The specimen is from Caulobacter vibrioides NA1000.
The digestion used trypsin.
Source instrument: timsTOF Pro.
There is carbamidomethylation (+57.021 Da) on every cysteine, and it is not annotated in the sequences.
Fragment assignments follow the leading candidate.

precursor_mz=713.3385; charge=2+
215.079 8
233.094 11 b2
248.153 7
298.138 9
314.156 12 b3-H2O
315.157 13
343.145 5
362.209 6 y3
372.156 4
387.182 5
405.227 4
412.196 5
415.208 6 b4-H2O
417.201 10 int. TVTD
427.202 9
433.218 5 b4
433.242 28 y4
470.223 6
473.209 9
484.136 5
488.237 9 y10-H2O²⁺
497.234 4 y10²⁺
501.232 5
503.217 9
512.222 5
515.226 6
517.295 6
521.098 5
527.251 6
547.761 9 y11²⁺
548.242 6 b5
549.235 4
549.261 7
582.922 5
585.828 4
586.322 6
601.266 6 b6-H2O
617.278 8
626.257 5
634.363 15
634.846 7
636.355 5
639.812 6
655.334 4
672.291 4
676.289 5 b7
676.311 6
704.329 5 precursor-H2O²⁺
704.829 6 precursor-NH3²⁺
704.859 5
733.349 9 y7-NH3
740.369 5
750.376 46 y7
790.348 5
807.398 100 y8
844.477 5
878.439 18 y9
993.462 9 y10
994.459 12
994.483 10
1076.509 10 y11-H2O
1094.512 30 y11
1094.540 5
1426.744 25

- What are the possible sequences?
  1. MTVTDAGPGYANTK (high)

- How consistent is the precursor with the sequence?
  Error in ppm: +1.3 (calculated m/z 713.3376).

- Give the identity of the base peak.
  Assignment for m/z 807.398: y8, i.e. the last 8 residues (GPGYANTK), charge 1+.